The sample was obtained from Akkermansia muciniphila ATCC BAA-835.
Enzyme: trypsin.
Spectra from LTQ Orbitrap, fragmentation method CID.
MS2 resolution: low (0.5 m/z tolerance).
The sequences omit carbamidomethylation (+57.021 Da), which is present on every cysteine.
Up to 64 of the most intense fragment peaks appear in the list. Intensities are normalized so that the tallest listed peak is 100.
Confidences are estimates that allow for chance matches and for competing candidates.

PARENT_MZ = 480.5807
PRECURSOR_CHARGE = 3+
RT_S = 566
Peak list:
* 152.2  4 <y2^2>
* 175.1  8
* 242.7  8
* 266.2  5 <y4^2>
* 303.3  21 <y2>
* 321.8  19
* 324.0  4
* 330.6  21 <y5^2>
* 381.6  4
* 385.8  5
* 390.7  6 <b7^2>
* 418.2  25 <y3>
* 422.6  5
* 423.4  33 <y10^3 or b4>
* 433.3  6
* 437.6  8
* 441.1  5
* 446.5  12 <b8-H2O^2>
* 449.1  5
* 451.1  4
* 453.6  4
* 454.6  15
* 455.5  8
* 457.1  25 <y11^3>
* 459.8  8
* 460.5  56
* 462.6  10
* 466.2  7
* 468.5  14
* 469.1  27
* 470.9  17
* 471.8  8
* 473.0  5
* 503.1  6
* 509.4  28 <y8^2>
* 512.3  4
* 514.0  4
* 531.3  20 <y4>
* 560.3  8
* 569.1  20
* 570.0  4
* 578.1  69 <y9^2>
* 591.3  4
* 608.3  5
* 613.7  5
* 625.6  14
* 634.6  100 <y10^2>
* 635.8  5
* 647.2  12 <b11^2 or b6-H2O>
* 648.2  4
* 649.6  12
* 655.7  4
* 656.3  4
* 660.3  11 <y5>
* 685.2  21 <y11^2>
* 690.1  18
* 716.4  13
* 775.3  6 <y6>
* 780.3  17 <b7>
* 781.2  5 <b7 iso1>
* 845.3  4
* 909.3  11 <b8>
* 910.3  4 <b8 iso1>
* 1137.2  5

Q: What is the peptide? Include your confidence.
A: ATLHNQDEIDRK (99%)

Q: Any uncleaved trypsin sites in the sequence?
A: 1, located after R11.

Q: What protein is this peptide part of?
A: DNA ligase (ligA, B2UL69), residues 401 to 412.